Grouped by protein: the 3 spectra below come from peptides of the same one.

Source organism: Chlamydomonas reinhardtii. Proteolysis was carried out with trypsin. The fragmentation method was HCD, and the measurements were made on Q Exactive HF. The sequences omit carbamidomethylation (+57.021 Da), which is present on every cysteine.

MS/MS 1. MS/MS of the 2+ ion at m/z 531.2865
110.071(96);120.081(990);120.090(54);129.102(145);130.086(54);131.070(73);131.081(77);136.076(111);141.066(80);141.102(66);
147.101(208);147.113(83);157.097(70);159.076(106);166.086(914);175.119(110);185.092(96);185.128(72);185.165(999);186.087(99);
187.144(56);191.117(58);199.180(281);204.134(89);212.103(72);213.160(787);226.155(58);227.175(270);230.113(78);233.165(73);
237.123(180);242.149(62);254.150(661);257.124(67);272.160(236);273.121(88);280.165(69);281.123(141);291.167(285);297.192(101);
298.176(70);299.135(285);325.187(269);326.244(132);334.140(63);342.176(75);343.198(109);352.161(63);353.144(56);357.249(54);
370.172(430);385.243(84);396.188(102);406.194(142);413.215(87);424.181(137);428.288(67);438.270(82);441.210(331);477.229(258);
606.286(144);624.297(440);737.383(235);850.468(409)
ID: GTILAPSNAAF
Probability correct: 99%
Also possible: n/a
Matched peaks: F immonium (120.081) | a2 (131.081) | b2-H2O (141.066) | b2 (159.076) | y1 (166.086) | y2 (237.123) | b3-H2O (254.150) | internal NAA (257.124) | b3 (272.160) | internal SNA (273.121) | internal PSN-H2O (281.123) | internal PSN (299.135) | a4 (357.249) | internal APSN (370.172) | b4 (385.243) | b5-H2O (438.270) | internal PSNAA (441.210) | y6 (606.286) | b8-NH3 (737.383)

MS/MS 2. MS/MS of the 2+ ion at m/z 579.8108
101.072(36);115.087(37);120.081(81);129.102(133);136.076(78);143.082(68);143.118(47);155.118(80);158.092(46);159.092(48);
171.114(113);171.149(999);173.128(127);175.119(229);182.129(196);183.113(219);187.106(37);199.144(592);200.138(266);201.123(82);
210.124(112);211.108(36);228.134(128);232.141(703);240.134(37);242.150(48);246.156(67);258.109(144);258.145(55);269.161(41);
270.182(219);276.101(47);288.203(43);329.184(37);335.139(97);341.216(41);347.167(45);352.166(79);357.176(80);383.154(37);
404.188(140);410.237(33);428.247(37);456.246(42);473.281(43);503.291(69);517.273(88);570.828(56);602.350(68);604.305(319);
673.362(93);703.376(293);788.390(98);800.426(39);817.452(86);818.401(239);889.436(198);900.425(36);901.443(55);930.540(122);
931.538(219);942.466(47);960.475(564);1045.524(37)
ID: VVAADVSIGN[Deamidated]GR
Probability correct: 99%
Also possible: n/a
Matched peaks: internal AA-CO (115.087) | internal AA (143.082) | internal VA-CO (143.118) | y1-NH3 (158.092) | internal VA (171.114) | a2 (171.149) | internal SI-CO (173.128) | y1 (175.119) | internal SI-H2O (183.113) | internal VS (187.106) | b2 (199.144) | internal SI (201.123) | y2 (232.141) | internal SIG-H2O (240.134) | internal VAA (242.150) | internal AAD (258.109) | internal SIG (258.145) | b3 (270.182) | b4 (341.216) | y3 (347.167) | internal VAAD (357.176) | y4 (404.188) | a5 (428.247) | b5 (456.246) | y5 (517.273) | y6 (604.305) | y7 (703.376) | y8 (818.401) | y9 (889.436) | y10-H2O (942.466) | y10 (960.475)

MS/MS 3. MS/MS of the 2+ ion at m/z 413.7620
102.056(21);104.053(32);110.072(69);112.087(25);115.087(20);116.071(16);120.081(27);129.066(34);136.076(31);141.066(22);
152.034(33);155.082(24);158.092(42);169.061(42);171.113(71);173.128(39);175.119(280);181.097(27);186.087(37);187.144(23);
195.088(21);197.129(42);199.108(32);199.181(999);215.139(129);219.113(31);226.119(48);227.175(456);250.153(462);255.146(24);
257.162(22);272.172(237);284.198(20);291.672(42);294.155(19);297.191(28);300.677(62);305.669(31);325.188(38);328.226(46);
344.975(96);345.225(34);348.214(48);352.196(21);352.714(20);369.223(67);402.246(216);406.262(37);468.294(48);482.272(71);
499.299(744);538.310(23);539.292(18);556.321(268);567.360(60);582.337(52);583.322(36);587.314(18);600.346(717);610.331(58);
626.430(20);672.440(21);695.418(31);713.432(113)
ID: IITPGAVR
Probability correct: 99%
Also possible: n/a
Matched peaks: R-NH3 immonium (112.087) | internal GA (129.066) | internal PG (155.082) | y1-NH3 (158.092) | internal AV (171.113) | y1 (175.119) | internal TP-H2O (181.097) | internal IT-CO (187.144) | internal IT-H2O (197.129) | internal TP (199.108) | a2 (199.181) | internal IT (215.139) | internal PGA (226.119) | b2 (227.175) | y5^2+ (250.153) | y2-NH3 (257.162) | y6-H2O^2+ (291.672) | y6^2+ (300.677) | internal PGAV (325.188) | b3 (328.226) | y3 (345.225) | y7-H2O^2+ (348.214) | y4 (402.246) | y5-NH3 (482.272) | y5 (499.299) | y6-H2O (582.337) | y6-NH3 (583.322) | y6 (600.346) | y7-H2O (695.418) | y7 (713.432)

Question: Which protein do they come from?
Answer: FAS1 domain-containing protein (CHLRE_12g492650v5, A0A2K3D1W6).

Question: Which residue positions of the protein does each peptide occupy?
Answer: GTILAPSNAAF (356-366), VVAADVSIGNGR (440-451), IITPGAVR (548-555).

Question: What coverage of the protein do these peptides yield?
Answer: Covered residues: 31/660 (5%).